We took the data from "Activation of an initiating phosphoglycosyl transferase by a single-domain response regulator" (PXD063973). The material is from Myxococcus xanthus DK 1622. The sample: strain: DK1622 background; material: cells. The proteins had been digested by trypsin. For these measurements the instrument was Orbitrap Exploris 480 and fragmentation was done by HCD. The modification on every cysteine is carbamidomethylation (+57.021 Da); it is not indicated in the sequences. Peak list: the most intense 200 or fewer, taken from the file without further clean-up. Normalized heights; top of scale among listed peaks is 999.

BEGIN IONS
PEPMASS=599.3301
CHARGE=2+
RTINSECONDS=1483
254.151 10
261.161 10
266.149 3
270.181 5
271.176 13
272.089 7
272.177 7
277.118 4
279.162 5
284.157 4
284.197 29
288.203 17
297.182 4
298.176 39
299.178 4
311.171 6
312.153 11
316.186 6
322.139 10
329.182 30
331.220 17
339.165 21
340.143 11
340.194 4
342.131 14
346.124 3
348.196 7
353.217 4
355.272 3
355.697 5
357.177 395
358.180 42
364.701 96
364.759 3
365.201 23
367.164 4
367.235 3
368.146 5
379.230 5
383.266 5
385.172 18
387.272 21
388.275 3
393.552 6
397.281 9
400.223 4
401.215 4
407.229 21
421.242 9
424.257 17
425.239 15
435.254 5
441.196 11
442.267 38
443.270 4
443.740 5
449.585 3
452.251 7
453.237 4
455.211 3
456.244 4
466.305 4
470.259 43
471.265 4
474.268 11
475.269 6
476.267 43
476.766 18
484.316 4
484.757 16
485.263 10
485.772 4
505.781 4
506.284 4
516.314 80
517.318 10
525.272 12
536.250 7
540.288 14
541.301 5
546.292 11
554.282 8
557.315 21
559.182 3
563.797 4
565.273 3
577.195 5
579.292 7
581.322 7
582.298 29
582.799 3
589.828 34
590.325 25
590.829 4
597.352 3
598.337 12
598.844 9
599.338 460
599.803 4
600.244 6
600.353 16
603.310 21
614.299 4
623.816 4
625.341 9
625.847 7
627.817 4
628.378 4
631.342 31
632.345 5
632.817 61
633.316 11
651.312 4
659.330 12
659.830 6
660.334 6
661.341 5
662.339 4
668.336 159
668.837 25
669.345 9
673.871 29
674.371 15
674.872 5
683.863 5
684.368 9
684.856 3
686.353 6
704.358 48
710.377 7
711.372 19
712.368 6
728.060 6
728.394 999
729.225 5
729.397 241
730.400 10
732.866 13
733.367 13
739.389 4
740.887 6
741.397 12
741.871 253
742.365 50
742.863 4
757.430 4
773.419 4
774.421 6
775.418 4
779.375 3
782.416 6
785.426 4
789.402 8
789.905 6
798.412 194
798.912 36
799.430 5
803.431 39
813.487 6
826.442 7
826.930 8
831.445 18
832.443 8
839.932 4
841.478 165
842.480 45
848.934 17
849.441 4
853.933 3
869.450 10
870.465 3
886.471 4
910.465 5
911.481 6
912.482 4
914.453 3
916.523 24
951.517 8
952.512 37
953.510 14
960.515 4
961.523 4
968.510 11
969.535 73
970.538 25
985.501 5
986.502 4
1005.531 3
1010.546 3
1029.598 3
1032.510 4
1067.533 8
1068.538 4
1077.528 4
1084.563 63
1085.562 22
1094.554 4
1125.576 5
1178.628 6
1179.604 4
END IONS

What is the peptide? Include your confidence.
LDQLPDEVLR (confident)

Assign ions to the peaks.
728.394 (y6+), 357.177 (b3+), 729.397 (y6+ isotope), 841.478 (y7+), 364.701 (y6++), 516.314 (y4+), 969.535 (y8+), 1084.563 (y9+), 842.480 (y7+ isotope), 476.267 (y8-H2O++), 470.259 (b4+), 358.180 (b3+ isotope), 442.267 (a4+), 952.512 (y8-NH3+), 631.342 (y5+), 329.182 (a3+), 970.538 (y8+ isotope), 365.201 (y6++ isotope), 1085.562 (y9+ isotope), 339.165 (b3-H2O+), 387.272 (y3+), 711.372 (y6-NH3+), 476.766 (y8-H2O++ isotope), 288.203 (y2+), 342.131 (internal PDE), 953.510 (y8-NH3+ isotope), 271.176 (y2-NH3+), 441.196 (internal PDEV), 730.400 (y6+ 2nd isotope), 517.318 (y4+ isotope), 421.242 (y7++), 554.282 (internal PDEVL), 1067.533 (y9-NH3+), 951.517 (y8-H2O+), 452.251 (b4-H2O+), 710.377 (y6-H2O+), 632.345 (y5+ isotope), 355.697 (y6-H2O++), 443.270 (a4+ isotope), 471.265 (b4+ isotope), 453.237 (b4-NH3+), 1068.538 (y9-NH3+ isotope), 388.275 (y3+ isotope), 455.211 (internal LPDE), 1005.531 (b9-H2O+)
Probably co-isolated: TTLFATNYSLEPERR [z=3] - 316.186 (b3+), 331.220 (y2+), 557.315 (y4+), 686.353 (y5+), 886.471 (y7+)